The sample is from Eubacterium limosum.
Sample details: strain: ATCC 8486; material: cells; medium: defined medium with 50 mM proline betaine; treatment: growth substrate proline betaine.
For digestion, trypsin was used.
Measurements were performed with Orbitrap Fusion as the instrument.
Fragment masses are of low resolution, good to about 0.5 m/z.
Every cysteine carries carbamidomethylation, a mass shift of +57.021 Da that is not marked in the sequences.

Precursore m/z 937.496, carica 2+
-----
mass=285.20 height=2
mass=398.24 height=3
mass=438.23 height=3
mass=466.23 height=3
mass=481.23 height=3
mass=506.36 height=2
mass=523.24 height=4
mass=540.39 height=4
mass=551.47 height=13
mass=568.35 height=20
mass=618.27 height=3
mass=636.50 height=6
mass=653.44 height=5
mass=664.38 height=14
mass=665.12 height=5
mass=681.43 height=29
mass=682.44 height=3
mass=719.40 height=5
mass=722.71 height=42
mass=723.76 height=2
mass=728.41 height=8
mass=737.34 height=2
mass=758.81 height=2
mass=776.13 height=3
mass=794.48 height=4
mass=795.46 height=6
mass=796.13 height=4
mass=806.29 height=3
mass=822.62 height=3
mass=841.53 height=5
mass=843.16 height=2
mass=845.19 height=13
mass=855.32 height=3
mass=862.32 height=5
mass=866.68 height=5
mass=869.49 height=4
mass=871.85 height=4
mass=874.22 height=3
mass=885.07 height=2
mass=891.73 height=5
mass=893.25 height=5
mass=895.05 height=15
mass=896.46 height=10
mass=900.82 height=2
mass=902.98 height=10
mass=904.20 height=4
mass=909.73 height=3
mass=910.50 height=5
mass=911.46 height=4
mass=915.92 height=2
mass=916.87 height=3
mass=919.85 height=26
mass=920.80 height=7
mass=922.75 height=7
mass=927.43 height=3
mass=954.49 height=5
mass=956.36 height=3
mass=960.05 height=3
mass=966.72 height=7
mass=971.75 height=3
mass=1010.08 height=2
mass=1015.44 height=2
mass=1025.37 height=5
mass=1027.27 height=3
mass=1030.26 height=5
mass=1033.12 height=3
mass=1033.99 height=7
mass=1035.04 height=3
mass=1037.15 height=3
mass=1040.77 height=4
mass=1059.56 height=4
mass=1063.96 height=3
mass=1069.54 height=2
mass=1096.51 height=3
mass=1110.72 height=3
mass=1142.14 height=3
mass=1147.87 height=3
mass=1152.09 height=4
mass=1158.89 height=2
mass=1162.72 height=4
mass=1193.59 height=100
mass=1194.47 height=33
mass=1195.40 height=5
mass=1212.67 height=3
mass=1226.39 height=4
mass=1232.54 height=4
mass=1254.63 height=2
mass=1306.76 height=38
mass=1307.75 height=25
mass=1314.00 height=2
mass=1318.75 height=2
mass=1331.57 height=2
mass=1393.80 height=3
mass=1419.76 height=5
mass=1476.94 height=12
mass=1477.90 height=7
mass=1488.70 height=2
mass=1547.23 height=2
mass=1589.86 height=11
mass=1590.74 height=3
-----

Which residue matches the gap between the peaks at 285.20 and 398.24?
Spacing 113.04 -> leucine or isoleucine (L/I), residue mass 113.08.

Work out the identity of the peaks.
y4	481.23
y6	728.41
y7	841.53
y8	954.49
y10	1096.51
y11	1193.59
y12	1306.76
y13	1419.76
y14	1476.94
y15	1589.86
y16^2	845.19
b3	285.20
b4	398.24
b7	681.43
b14	1393.80
b5-17	438.23
b6-17	551.47
b7-17	664.38
a7	653.44
y5 or b6	568.35
b7+i	682.44
y11+i	1194.47
y12+i	1307.75
y14+i	1477.90
y15+i	1590.74

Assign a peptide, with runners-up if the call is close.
{"NAVLGIIPAAILCSCSSK": "99%"}

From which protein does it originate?
UDP-N-acetylglucosamine 1-carboxyvinyltransferase (murA, A0AAC9QS47), residues 23 to 40.